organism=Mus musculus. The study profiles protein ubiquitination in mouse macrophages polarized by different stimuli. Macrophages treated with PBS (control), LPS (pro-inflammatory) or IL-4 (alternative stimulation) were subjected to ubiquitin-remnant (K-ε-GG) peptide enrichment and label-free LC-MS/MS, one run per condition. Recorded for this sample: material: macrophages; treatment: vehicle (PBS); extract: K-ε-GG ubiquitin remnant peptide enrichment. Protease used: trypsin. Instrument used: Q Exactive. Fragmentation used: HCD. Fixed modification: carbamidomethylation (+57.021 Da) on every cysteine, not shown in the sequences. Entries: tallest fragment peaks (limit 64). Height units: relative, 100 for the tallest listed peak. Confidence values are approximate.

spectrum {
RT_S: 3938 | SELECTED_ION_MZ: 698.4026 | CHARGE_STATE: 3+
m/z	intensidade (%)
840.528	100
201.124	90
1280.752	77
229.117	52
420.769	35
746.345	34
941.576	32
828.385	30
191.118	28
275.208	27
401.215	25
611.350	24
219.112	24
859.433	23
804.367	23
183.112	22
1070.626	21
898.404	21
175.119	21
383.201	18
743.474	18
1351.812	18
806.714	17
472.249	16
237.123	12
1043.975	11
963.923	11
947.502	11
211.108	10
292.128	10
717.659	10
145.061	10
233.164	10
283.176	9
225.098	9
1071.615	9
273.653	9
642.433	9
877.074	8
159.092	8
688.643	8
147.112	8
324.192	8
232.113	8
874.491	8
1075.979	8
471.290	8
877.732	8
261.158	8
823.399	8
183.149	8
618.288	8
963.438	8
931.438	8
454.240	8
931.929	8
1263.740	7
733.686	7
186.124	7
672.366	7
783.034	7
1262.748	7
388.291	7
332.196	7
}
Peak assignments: 175.12 = y1 +R | 642.43 = y5 | 743.47 = y6 +T | 840.53 = y7 +P | 420.77 = y7++ | 941.58 = y8 +T | 471.29 = y8++ | 1070.63 = y9 +E | 1280.75 = y11 +PL | 1351.81 = y12 +A | 229.12 = b2 +EV | 1262.75 = y11-H2O | 1263.74 = y11-NH3 | 211.11 = b2-H2O | 324.19 = b3-H2O | 201.12 = a2 | 383.20 = internal-ASK(+114.04)-H2O | 401.22 = internal-ASK(+114.04) | 472.25 = internal-ASK(+114.04)A
Proposed sequence: EVIASK(+114.04)APLETPTQLLLR
Confidence in the match: 99%
Mods: a diglycine remnant of ubiquitin on K6
Elemental formula: C93H161N25O29
Calculated monoisotopic mass: 2092.1892 Da
Error: -1.5 ppm
Intensity explained: 51%
Bonds covered: 9 of 17
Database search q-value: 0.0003
Taxon: Mus musculus